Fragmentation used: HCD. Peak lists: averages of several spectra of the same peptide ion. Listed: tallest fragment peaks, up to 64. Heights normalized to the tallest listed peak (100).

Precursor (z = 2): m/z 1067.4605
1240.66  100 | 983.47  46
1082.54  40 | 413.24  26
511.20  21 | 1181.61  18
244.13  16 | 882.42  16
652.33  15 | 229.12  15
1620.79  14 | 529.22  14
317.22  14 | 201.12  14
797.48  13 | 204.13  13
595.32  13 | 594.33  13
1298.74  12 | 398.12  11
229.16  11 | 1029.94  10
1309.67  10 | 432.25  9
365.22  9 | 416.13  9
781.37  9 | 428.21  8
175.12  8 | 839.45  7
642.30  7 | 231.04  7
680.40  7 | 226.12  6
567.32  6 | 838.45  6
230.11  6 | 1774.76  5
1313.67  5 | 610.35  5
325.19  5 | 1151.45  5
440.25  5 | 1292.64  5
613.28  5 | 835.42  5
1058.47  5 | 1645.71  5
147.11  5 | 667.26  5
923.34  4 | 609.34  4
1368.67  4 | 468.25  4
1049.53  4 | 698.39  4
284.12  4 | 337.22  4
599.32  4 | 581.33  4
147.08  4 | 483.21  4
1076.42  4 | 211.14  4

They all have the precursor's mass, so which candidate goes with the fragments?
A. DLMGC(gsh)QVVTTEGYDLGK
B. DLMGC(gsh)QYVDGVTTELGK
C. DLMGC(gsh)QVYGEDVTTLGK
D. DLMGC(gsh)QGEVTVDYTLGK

Answer: A

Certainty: 0.99
Marked peaks:
147.11 y(1)
201.12 a(2)
204.13 y(2)
229.12 b(2)
317.22 y(3)
432.25 y(4)
652.33 y(6)
781.37 y(7)
882.42 y(8)
983.47 y(9)
1082.54 y(10)
1151.45 b(8)
1181.61 y(11)
1292.64 y(12)-NH3
1309.67 y(12)
1774.76 y(14)